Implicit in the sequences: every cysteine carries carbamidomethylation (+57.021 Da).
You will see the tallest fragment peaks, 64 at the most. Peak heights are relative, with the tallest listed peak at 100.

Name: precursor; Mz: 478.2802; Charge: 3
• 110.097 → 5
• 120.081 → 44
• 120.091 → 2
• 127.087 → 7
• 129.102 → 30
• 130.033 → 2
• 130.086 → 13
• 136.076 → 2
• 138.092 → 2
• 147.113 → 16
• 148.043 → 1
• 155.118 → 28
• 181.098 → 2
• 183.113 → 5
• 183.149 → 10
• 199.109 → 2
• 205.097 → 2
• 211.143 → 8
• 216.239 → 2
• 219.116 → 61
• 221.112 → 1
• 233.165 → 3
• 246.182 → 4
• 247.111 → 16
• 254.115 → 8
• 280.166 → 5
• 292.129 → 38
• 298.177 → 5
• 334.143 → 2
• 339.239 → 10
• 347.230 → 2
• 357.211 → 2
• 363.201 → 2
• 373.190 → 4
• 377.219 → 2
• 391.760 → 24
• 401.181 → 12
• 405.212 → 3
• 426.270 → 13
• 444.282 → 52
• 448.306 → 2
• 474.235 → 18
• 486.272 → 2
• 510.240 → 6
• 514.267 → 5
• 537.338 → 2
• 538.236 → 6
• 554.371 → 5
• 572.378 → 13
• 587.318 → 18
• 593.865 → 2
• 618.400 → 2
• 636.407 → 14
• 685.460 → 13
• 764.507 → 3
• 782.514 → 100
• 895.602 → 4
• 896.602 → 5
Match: M[Oxidation]VSGFIPLKPTVK - confident
Mods: oxidation on M1; Elemental formula: C67H113N15O17S; Mass error: +2.0 ppm; Explained intensity: 86%; Backbone bonds with an ion: 10 of 12; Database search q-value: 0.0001; Precursor neutral mass: 1431.819 Da; Order not shown by the fragments: M1-V2, G4-F5
What each peak is:
ion	m/z
y7	782.514
a2	219.116
y4	444.282
immonium F	120.081
int SGF	292.129
y1-H2O	129.102
y7++	391.760
b5-CH4SO	474.235
b6-CH4SO	587.318
y1	147.113
b2	247.111
int PLKPTV	636.407
y5	572.378
y4-H2O	426.270
y1-NH3	130.086
y6	685.460
int IP-CO	183.149
int PLK	339.239
int IP	211.143
b5	538.236
a5	510.240
int PTV	298.177
int PTV-H2O	280.166
y5-H2O	554.371
y8 M+1	896.602
b2-CH4SO	183.113
y2	246.182
y8	895.602
int SGFI	405.212
y7-H2O	764.507
b9-H2O++	486.272
int PT-H2O	181.098
int PLKPT	537.338
y11++	593.865
b3	334.143
int PT	199.109
int GF	205.097
y8++	448.306
y3	347.230

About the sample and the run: Sample species: Homo sapiens. The sample: material: depleted plasma; treatment: adalimumab; clinical group: axial spondyloarthritis, non-responder. Protease used: trypsin. Acquired on Q Exactive HF.